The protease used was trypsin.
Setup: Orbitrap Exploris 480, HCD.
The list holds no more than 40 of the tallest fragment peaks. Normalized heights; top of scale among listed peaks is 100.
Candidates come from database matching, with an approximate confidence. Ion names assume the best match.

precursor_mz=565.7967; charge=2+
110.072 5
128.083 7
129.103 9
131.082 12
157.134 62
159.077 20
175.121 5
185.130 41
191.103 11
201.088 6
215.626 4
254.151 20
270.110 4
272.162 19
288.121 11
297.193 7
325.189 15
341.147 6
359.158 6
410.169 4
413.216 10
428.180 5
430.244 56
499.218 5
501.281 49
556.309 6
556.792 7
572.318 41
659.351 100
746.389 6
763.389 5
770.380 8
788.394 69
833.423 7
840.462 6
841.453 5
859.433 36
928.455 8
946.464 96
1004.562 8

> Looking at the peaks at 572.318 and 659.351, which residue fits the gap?
That is a gap of 87.033, so it matches serine (S) (residue mass 87.032).

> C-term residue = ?
R, arginine.

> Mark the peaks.
175.121 is y(1) +R; 430.244 is y(4) +PTG; 501.281 is y(5) +A; 572.318 is y(6) +A; 659.351 is y(7) +S; 788.394 is y(8) +E; 859.433 is y(9) +A; 946.464 is y(10) +S; 185.130 is b(2) +AL; 272.162 is b(3) +S; 413.216 is y(4)-NH3; 770.380 is y(8)-H2O; 928.455 is y(10)-H2O; 254.151 is b(3)-H2O; 325.189 is b(4)-H2O; 157.134 is a(2); 556.792 is precursor-H2O^2+; 131.082 is SA-CO internal; 159.077 is SA internal; 201.088 is AE internal; 270.110 is SAE-H2O internal; 288.121 is SAE internal; 359.158 is AESA internal

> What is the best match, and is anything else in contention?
{"ALSAESAAPTGR": 0.99}

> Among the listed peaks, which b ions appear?
b2 and b3.

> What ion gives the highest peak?
The signal at m/z 659.351 is annotated y(7): the last 7 residues (SAAPTGR), charge 1+.